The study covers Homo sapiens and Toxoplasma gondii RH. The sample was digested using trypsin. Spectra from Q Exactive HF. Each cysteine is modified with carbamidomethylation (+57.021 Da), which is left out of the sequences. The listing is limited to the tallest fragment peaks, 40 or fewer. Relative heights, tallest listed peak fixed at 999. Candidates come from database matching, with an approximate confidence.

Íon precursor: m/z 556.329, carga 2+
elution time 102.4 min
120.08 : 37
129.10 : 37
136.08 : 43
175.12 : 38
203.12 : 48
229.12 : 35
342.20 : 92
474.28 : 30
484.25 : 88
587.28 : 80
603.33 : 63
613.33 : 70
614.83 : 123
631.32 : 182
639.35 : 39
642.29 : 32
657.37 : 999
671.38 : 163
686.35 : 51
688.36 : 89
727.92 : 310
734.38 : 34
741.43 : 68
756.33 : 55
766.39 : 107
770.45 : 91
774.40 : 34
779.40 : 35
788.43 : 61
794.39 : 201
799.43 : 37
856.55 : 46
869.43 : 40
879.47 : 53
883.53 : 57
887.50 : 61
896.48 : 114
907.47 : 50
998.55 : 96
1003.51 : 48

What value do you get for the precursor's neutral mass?
By the relation M = (m/z − 1.00728) × 2, M is 1110.643 Da.

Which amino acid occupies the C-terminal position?
It is arginine (R).

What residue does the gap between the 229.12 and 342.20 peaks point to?
Here the gap is 113.08, a match for leucine or isoleucine (L/I) with its residue mass of 113.08.

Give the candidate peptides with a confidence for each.
IDLIPSQVAR (confidence 99%)

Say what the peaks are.
ion	m/z
y6	657.37
b3	342.20
y7	770.45
y8	883.53
y1	175.12
b2	229.12
Probably mixed in: TRPEFYLNSYMNK, 3+, precursor 554.94. Ions: b4 484.25, b5 631.32, y5 642.29, y6 756.33, b6 794.39, b7 907.47